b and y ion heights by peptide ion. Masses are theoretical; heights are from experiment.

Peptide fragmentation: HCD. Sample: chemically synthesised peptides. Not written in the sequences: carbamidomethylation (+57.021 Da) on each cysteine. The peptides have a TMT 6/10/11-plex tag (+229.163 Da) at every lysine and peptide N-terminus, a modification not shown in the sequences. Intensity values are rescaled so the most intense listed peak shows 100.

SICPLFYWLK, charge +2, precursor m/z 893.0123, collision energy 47
317.202 100 b_1
376.276 42 y_1
430.286 40 b_2
489.360 22 y_2
493.289 6 y_5^2+
590.317 45 b_3
675.439 9 y_3
687.370 6 b_4
800.454 17 b_5
838.502 5 y_4
947.522 8 b_6
985.571 2 y_5
1110.586 2 b_7

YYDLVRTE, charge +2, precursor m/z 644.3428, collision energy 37
148.060 5 y_1
249.108 17 y_2
393.234 21 b_1
405.209 7 y_3
504.278 6 y_4
520.292 28 b_6^2+
556.297 10 b_2
570.816 5 b_7^2+
617.362 66 y_5
671.324 100 b_3
732.389 7 y_6
784.408 47 b_4
883.476 20 b_5
895.452 18 y_7

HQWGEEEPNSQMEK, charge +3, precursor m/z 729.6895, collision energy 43
248.147 7 b_2^2+
318.683 6 y_3^2+
341.187 9 b_3^2+
367.229 91 b_1
369.698 42 b_4^2+
376.276 76 y_1
434.219 21 b_5^2+
495.288 100 b_2
498.740 8 b_6^2+
505.318 76 y_2
563.262 5 b_7^2+
636.359 71 y_3
681.367 24 b_3
738.388 19 b_4
764.417 11 y_4
851.449 19 y_5
867.431 33 b_5
965.492 6 y_6
996.474 26 b_6
1062.545 8 y_7
1125.516 17 b_7

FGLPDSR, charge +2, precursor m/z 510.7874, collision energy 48
175.119 26 y_1
262.151 100 y_2
377.239 9 b_1
434.260 24 b_2
474.231 2 y_4
547.344 9 b_3
644.336 1 y_6
759.424 2 b_5

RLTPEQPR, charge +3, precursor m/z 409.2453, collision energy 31
175.119 34 y_1
193.639 21 b_1^2+
272.172 23 y_2
300.705 13 b_3^2+
313.666 28 y_5^2+
400.230 25 y_3
413.753 49 b_5^2+
477.782 49 b_6^2+
526.309 7 b_7^2+
529.273 29 y_4
626.326 100 y_5
727.373 12 y_6
826.498 10 b_5
840.457 8 y_7
954.557 7 b_6

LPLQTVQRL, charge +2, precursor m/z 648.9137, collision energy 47
132.102 3 y_1
288.203 10 y_2
343.254 100 b_1
416.262 5 y_3
440.307 7 b_2
515.330 6 y_4
553.391 25 b_3
616.378 6 y_5
681.450 15 b_4
744.436 8 y_6
782.497 7 b_5
857.520 5 y_7
881.566 1 b_6
954.573 24 y_8

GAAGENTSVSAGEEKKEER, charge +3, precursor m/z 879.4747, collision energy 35
175.119 66 y_1
287.192 21 b_1
304.162 55 y_2
358.229 34 b_2
429.266 38 b_3
433.204 7 y_3
486.287 21 b_4
574.364 31 y_5^2+
615.330 34 b_5
638.885 28 y_6^2+
729.373 34 b_6
731.917 10 y_8^2+
767.435 17 y_9^2+
790.462 14 y_4
810.951 21 y_10^2+
830.421 21 b_7
860.486 10 y_11^2+
904.002 10 y_12^2+
917.453 24 b_8
1011.547 24 y_14^2+
1016.521 21 b_9
1076.068 7 y_15^2+
1103.553 14 b_10
1104.579 28 y_16^2+
1140.098 21 y_17^2+
1147.720 7 y_5
1167.131 38 b_17^2+
1175.616 14 y_18^2+
1231.652 100 b_18^2+
1360.654 17 b_13
1462.827 17 y_8
1489.697 14 b_14
1620.896 24 y_10

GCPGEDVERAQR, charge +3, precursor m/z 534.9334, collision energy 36
175.119 29 y_1
265.662 21 y_4^2+
287.192 4 b_1
374.215 12 y_3
379.717 100 y_6^2+
437.230 25 y_7^2+
447.222 58 b_2
578.789 21 y_10^2+
601.297 25 b_4
615.293 8 b_9^2+
650.811 4 b_10^2+
658.804 4 y_11^2+
714.841 25 b_11^2+
730.339 17 b_5
845.366 54 b_6
944.435 4 b_7
1073.477 4 b_8